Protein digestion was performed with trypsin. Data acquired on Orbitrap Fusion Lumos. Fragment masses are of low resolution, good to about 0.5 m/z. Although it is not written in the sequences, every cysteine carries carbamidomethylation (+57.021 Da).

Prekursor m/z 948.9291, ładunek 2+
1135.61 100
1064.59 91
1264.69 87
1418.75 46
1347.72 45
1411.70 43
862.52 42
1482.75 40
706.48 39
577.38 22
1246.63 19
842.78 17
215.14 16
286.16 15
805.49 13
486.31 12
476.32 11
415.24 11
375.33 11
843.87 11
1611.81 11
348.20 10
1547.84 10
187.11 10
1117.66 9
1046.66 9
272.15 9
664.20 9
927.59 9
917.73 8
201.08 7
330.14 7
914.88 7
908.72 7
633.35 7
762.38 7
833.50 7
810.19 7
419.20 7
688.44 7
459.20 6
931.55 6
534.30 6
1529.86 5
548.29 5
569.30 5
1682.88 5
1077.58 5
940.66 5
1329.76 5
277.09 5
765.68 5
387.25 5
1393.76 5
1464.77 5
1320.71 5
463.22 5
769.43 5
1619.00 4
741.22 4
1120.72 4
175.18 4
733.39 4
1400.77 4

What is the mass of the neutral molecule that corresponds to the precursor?
The calculation (m/z − 1.00728) × 2 returns 1895.844 Da.

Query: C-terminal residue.
It is arginine (R).

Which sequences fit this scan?
DVAEAM(+15.99)EADSGVETTSLR 99%

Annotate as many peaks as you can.
175.18 -> y1 | 187.11 -> a2 | 215.14 -> b2 | 286.16 -> b3 | 375.33 -> y3 | 387.25 -> a4 | 415.24 -> b4 | 476.32 -> y4 | 486.31 -> b5 | 577.38 -> y5 | 633.35 -> b6 | 688.44 -> y6-H2O | 706.48 -> y6 | 762.38 -> b7 | 805.49 -> y7 | 862.52 -> y8 | 931.55 -> y9-H2O | 1046.66 -> y10-H2O | 1064.59 -> y10 | 1117.66 -> y11-H2O | 1135.61 -> y11 | 1246.63 -> y12-H2O | 1264.69 -> y12 | 1320.71 -> b13 | 1393.76 -> y13-H2O | 1411.70 -> y13 | 1464.77 -> y14-H2O | 1482.75 -> y14 | 1611.81 -> y15 | 1682.88 -> y16

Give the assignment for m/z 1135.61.
The ion at m/z 1135.61 is y11, corresponding to the last 11 residues (ADSGVETTSLR), charge 1+.